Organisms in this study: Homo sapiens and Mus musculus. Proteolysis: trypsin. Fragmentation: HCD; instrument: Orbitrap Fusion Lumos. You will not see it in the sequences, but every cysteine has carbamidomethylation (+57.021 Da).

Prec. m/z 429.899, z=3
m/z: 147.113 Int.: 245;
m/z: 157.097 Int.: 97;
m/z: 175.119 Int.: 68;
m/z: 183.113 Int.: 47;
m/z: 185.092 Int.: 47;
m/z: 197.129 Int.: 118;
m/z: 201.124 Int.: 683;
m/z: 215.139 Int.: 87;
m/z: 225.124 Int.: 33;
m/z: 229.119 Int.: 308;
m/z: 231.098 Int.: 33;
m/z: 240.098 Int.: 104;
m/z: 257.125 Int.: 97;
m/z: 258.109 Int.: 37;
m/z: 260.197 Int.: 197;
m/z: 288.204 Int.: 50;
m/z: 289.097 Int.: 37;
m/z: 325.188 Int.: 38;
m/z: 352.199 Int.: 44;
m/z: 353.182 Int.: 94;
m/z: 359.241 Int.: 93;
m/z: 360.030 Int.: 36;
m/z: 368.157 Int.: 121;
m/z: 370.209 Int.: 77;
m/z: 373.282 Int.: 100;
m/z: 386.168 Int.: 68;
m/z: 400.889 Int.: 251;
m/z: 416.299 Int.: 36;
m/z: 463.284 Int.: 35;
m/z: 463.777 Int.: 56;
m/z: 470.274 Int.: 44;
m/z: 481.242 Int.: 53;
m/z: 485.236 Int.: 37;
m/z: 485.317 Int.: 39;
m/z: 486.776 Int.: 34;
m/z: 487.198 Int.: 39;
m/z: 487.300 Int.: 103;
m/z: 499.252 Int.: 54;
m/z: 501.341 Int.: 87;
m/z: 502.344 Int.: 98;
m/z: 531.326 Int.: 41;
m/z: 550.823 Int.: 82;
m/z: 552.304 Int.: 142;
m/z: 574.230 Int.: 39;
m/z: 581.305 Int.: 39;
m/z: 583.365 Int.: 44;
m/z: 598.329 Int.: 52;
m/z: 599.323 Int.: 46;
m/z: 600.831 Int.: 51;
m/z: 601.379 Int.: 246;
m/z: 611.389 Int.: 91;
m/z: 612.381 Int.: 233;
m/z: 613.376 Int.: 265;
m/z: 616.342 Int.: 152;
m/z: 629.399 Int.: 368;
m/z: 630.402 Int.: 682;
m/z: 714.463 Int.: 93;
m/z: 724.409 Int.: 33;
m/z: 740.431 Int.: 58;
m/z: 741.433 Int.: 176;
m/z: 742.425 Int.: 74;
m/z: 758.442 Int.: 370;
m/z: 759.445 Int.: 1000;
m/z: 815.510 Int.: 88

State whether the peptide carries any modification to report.
No, there is none to report.

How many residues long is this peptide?
Length: 12 residues.

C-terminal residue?
Lysine (K).

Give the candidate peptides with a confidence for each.
SPCQTLGGRALK 0.99

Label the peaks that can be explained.
400.889 [y11+++], 601.379 [y6], 147.113 [y1], 260.197 [y2], 552.304 [y10++], 157.097 [a2], 714.463 [y7], 815.510 [y8], 463.777 [y9-NH3++], 600.831 [y11++], 185.092 [b2], 574.230 [b5], 463.284 [y9-H2O++]
Likely co-fragmented peptide: VEQQILK, charge 2, m/z 429.26; its peaks: 229.119 [b2], 373.282 [y3], 485.236 [b4], 501.341 [y4], 629.399 [y5], 758.442 [y6]